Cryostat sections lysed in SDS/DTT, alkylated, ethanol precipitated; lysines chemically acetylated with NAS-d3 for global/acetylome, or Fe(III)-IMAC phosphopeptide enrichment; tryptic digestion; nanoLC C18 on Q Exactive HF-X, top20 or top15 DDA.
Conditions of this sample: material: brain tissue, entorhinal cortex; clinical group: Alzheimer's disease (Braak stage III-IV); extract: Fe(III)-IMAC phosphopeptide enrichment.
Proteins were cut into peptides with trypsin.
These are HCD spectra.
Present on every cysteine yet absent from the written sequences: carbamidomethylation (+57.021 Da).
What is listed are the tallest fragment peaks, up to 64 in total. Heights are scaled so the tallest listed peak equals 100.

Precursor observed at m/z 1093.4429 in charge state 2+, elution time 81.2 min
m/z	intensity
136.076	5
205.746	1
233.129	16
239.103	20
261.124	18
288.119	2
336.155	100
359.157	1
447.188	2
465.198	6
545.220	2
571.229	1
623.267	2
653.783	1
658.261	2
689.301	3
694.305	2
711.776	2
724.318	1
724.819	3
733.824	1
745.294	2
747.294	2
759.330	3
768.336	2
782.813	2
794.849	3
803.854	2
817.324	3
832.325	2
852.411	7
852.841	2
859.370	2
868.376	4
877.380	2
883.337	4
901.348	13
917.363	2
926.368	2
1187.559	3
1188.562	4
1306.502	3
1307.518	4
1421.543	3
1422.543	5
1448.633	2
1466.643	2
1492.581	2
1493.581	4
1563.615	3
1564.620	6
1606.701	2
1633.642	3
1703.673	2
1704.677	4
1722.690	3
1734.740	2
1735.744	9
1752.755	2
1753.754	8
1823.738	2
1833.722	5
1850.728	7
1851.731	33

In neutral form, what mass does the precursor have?
Mass (neutral) 2184.871 Da, computed as (m/z − 1.00728) × 2.

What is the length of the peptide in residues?
The peptide has 21 residues.

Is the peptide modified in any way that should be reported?
Yes. To be listed: phosphorylation on S9.

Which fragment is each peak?
* 239.103 = y2
* 336.155 = y3
* 465.198 = y4
* 623.267 = y6
* 694.305 = y7
* 1187.559 = y12
* 571.229 = b5
* 658.261 = b6
* 745.294 = b7
* 832.325 = b8
* 1306.502 = b12
* 1421.543 = b13
* 1492.581 = b14
* 1563.615 = b15
* 1850.728 = b18
* 447.188 = y4-H2O
* 901.348 = b9-H3PO4
* 1703.673 = b17-H2O
* 1752.755 = b18-H3PO4
* 233.129 = int PY-CO
* 261.124 = int PY
* 288.119 = int SAE
* 359.157 = int ASAE
* 136.076 = immonium Y
* 1422.543 = b13 isotope

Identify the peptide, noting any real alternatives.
{"TATCHSSSS[+79.9663]PPIDAASAEPYG": "98%"}

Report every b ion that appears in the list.
b5, b6, b7, b8, b12, b13, b14, b15 and b18.

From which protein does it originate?
Microtubule-associated protein 1B (MAP1B, P46821), residues 1811 to 1831.

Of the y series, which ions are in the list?
y2, y3, y4, y6, y7 and y12.